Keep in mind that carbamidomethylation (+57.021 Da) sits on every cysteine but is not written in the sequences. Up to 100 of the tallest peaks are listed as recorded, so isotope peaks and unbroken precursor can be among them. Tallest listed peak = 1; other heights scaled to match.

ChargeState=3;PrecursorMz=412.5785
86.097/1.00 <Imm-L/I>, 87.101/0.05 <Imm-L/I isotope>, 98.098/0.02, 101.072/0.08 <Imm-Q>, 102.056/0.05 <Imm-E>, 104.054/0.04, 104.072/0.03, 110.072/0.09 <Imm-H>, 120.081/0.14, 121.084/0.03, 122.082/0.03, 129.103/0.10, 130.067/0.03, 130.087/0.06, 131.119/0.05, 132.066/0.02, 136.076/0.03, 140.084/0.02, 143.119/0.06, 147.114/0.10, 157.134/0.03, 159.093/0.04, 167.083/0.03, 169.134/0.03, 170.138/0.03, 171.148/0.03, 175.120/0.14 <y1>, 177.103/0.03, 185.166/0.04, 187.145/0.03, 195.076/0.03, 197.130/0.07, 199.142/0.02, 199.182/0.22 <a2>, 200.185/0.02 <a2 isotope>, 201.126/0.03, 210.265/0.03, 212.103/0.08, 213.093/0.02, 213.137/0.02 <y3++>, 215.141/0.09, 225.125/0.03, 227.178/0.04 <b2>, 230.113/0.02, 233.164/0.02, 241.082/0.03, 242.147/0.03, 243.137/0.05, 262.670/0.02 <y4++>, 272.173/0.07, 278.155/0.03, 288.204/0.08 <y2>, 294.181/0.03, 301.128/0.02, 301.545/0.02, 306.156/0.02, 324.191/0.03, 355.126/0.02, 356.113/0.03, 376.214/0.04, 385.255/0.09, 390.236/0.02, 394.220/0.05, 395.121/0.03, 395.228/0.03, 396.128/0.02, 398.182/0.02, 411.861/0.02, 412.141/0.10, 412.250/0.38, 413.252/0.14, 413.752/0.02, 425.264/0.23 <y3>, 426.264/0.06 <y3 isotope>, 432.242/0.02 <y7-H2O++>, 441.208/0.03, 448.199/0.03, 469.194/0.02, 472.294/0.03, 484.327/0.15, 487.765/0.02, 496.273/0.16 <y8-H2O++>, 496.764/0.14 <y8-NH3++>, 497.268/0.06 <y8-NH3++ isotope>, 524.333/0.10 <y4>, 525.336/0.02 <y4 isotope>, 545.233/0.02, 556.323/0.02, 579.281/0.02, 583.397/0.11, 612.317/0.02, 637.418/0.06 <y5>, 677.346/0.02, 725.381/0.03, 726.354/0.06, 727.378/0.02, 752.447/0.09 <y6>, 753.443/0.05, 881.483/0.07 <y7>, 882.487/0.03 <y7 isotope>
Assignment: LLQEDLVHIR
Conf.: 99%
Monoisotopic mass: 1234.7034 Da | Error: +8.3 ppm | Matched intensity: 45% | Backbone bonds with an ion: 8 of 9 | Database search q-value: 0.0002 | Protein match: Pleckstrin homology domain-containing family A member 7 (PLEKHA7, Q6IQ23) | Protein positions: 752-761 | Precursor neutral mass: 1234.714 Da | Order taken from the database: none

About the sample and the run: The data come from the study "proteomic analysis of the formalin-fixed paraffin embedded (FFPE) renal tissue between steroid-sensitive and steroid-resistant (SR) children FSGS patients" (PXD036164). Sample: Homo sapiens. The protein sample was treated with trypsin for digestion. Instrument: Q Exactive HF (fragmentation by HCD).